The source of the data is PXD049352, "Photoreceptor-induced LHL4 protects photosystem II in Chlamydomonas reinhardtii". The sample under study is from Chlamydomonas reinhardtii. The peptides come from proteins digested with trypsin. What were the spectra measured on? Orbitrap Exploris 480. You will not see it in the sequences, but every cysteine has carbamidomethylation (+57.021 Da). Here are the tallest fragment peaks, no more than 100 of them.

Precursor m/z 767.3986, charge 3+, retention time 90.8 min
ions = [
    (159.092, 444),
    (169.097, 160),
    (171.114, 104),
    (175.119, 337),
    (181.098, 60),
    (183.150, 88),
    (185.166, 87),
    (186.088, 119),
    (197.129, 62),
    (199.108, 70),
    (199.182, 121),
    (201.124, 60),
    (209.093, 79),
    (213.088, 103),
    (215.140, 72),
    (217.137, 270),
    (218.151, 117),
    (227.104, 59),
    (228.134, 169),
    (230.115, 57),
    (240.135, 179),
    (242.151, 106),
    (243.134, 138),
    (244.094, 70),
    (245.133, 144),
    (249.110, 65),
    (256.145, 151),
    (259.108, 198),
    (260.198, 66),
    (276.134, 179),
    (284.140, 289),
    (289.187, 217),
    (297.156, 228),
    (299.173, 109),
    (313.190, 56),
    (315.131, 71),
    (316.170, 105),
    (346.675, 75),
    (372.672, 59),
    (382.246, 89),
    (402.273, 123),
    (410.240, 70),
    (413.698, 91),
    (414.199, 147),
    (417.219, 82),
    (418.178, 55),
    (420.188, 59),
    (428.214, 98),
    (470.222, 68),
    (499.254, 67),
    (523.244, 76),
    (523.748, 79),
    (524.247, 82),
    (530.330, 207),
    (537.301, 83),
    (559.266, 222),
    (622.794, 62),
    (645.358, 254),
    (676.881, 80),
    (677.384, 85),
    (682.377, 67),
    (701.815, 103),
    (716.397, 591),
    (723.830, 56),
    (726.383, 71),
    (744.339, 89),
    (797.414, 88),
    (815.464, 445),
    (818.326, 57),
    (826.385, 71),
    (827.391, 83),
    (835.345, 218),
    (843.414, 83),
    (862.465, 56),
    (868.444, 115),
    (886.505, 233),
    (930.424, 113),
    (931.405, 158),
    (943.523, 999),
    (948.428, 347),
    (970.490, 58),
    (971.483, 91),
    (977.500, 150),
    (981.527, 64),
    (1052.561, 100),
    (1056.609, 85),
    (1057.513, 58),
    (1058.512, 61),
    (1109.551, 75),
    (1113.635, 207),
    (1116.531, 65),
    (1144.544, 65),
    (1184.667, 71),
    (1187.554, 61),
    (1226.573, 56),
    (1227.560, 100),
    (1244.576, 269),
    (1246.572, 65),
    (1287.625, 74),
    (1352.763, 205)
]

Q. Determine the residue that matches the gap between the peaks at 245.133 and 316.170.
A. The interval measures 71.037 and matches alanine (A), residue mass 71.037.

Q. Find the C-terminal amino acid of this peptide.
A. It is lysine (K).

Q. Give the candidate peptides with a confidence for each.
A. MLATGSNCLPAAGIGAVADQLAAK - firm, 99%

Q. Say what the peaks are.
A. 943.52 is y10+ | 716.40 is y7+ | 815.46 is y8+ | 948.43 is b9+ | 217.14 is a2+ | 1244.58 is b13+ | 645.36 is y6+ | 886.51 is y9+ | 297.16 is PAAG internal | 835.35 is b8+ | 289.19 is y3+ | 1113.64 is y12+ | 530.33 is y5+ | 1352.76 is y15+ | 240.14 is PAA internal | 228.13 is GIG internal | 169.10 is PA internal | 931.41 is b9-NH3+ | 414.20 is VADQ internal | 245.13 is b2+ | 402.27 is y4+ | 218.15 is y2+ | 930.42 is b9-H2O+ | 299.17 is AGIG internal | 242.15 is QL internal | 316.17 is b3+ | 171.11 is GI internal | 1227.56 is b13-NH3+ | 428.21 is ADQL internal | 1056.61 is y11+ | 677.38 is y15++ iso1 | 417.22 is b4+ | 676.88 is y15++ | 315.13 is ADQ internal | 1184.67 is y13+ | 410.24 is PAAGI internal | 244.09 is DQ internal | 1116.53 is b11+ | 1187.55 is b12+ | 201.12 is y2-NH3+ | 818.33 is b8-NH3+ | 230.12 is ATG internal | 1226.57 is b13-H2O+ | 313.19 is QLA internal

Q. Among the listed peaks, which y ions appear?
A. y2, y3, y4, y5, y6, y7, y8, y9, y10, y11, y12, y13 and y15.

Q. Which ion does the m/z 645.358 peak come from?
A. m/z 645.358 is labelled y6+, which refers to the last 6 residues (DQLAAK), charge 1+.

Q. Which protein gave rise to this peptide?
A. Amine oxidase domain-containing protein (CHLRE_12g560900v5, A0A2K3D5G7), residues 236 to 259.

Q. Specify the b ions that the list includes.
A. b2, b3, b4, b8, b9, b11, b12 and b13.